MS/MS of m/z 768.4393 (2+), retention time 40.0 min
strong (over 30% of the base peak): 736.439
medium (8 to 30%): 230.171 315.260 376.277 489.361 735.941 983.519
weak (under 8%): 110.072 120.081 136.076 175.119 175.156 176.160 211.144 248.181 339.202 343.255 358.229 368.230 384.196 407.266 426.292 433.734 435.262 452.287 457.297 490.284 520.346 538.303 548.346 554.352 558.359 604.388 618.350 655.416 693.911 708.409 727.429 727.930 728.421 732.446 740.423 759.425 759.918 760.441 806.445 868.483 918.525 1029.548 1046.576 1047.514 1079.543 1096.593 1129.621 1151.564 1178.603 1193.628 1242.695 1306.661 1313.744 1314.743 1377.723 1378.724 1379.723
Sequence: (tmt)-IM(ox)QWQDIK(tmt), almost certain, 99%
PTMs: a TMT 6/10/11-plex tag on the N-terminus, oxidation on M2 and a TMT 6/10/11-plex tag on K8 | Chemical formula: C64[13C]8H116N14[15N]2O18S | Monoisotopic mass: 1534.8583 Da | Mass error: +3.7 ppm | Intensity explained: 65% | Cleavages seen: 7 of 7 | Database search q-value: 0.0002 | Order not fixed by the main ion series: none
Assignments: 736.439 p-CH4SO^2; 230.171 whole tag; 489.361 y_2; 315.260 a_1; 376.277 y_1; 983.519 b_6-CH4SO; 343.255 b_1; 1047.514 b_6; 1129.621 y_7-CH4SO; 759.918 p-NH3^2; 732.446 y_4; 918.525 y_5; 604.388 y_3; 554.352 b_3-CH4SO; 1046.576 y_6; 618.350 b_3; 426.292 b_2-CH4SO; 1193.628 y_7; 868.483 b_5-CH4SO

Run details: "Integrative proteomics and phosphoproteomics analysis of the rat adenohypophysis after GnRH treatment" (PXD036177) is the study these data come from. This sample is of Rattus norvegicus origin. Experimental condition: material: adenohypophysis; multiplexed conditions: negative control and GnRH (gonadorelin) treated. Enzyme used for proteolysis: trypsin. The spectra come from Q Exactive HF, and fragmentation was by HCD.